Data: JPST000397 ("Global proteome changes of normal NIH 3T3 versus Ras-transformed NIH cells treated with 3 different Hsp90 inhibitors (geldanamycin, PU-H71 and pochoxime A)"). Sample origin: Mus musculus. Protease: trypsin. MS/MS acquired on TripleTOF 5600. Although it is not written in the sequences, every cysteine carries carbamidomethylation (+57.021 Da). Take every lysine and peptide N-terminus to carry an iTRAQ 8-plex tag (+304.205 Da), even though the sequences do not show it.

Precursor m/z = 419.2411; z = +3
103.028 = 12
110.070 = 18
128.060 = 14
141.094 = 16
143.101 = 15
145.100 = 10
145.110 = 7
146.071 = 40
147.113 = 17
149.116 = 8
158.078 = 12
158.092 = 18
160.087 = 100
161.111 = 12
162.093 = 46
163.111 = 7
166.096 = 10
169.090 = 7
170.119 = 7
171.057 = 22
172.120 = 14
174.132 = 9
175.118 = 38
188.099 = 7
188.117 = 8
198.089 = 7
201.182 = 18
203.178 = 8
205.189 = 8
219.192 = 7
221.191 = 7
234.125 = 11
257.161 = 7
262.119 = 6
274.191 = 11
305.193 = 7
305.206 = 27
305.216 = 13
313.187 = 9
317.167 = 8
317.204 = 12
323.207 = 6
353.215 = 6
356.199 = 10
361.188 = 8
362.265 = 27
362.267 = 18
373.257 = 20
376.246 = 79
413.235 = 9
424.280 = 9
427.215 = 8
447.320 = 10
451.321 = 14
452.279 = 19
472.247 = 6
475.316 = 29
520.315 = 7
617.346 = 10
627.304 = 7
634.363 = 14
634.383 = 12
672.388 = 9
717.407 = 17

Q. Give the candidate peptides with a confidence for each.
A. AVM[Oxidation]NFVVR
Probability: 99%

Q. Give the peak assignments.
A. 376.246 (b1), 175.118 (y1), 475.316 (b2), 373.257 (y3), 158.092 (y1-NH3), 634.363 (y5), 274.191 (y2), 617.346 (y5-NH3), 447.320 (a2), 413.235 (precursor-H2O+++), 361.188 (internal-NFV), 520.315 (y4), 257.161 (y2-NH3)

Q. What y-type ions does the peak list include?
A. y1, y2, y3, y4 and y5.

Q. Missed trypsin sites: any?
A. None present.

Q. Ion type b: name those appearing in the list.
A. b1 and b2.

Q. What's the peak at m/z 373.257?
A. It is y3 at m/z 373.257: the last 3 residues (VVR), charge 1+.